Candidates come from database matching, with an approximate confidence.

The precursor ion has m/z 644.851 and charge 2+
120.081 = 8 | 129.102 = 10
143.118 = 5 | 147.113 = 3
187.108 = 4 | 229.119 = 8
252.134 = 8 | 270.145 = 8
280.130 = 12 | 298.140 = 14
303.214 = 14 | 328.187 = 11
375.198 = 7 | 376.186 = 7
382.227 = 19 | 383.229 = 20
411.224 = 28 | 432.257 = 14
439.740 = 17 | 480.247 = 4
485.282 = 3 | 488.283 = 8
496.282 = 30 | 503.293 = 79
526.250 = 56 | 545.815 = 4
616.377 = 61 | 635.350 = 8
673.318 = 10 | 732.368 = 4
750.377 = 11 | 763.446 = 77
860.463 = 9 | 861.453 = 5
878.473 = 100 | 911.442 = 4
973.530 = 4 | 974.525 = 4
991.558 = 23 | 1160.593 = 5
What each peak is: y1 147.113; y2 303.214; y3 432.257; y4 503.293; y5 616.377; y6 763.446; y6++ 382.227; y7 878.473; y7++ 439.740; y8 991.558; y8++ 496.282; y9++ 545.815; b3 298.140; b4 411.224; b5 526.250; b6 673.318; y1-H2O 129.102; y4-H2O 485.282; y7-H2O 860.463; y7-NH3 861.453; y8-NH3 974.525; b3-H2O 280.130; a3 270.145; a4 383.229; internal SV 187.108; internal LD 229.119; internal VLD 328.187; internal LDF 376.186; imm. F 120.081
Candidate: [Gln->pyro-Glu]-QSVLDFIAERK - 0.99
Mods: cyclisation to pyroglutamate on the N-terminus
Calculated monoisotopic mass: 1287.6823 Da
Cleavages seen: 9 of 10
Source protein: Transposase IS3/IS911 family protein (Amuc_0127, B2ULS7)
Protein positions: 19-29
Organism: Akkermansia muciniphila

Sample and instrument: Sample source (organism): Akkermansia muciniphila ATCC BAA-835. The sample: strain: MucT (ATCC BAA-835); material: cells; medium: basal medium; treatment: vehicle control; time: 21 h. The digestion used trypsin. Recorded with HCD fragmentation (instrument: Orbitrap Exploris 480).